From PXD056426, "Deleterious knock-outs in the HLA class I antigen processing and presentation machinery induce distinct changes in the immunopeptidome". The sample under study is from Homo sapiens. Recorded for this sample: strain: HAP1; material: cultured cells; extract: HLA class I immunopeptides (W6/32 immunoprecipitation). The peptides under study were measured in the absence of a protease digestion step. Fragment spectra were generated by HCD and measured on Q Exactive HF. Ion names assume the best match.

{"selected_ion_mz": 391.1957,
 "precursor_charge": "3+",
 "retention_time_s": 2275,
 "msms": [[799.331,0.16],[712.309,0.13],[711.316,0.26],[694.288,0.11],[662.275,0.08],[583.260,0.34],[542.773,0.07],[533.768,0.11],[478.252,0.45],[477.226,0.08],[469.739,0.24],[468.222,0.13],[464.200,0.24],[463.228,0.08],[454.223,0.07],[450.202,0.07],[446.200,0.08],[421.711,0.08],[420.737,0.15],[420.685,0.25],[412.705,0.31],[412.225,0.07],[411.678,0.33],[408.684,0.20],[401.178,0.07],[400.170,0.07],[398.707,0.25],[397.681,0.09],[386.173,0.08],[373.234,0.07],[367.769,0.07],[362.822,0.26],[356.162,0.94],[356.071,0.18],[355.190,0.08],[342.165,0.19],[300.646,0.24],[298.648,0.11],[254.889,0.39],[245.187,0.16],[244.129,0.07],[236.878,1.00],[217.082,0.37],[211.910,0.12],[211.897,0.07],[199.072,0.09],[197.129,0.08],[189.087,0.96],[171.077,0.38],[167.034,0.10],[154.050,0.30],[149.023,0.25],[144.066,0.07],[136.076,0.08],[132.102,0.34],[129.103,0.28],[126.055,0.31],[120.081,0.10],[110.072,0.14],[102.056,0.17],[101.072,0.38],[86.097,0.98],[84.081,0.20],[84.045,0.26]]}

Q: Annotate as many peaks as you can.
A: 132.102 (y1 +L), 245.187 (y2 +L), 420.737 (y7(2+)), 478.252 (y8(2+) +D), 542.773 (y9(2+) +E), 217.082 (b2 +SE), 662.275 (b6), 799.331 (b7 +H), 400.170 (b7(2+)), 464.200 (b8(2+) +Q), 412.225 (y7-17(2+)), 469.739 (y8-17(2+)), 533.768 (y9-18(2+)), 199.072 (b2-18), 189.087 (a2), 446.200 (DSSR internal), 84.045 (Imm-E-18), 86.097 (Imm-L/I), 101.072 (Imm-Q), 102.056 (Imm-E), 110.072 (Imm-H)

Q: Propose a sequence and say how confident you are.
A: SEDSSRHQLL
Conf.: almost certain
Alternatives: -

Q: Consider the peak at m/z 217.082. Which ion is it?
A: Peak m/z 217.082 -> b2: the first 2 residues (SE), charge 1+.

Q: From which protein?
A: Protein Mis18-alpha (MIS18A, Q9NYP9), residues 36 to 45.

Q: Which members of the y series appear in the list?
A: y1, y2, y7, y8 and y9.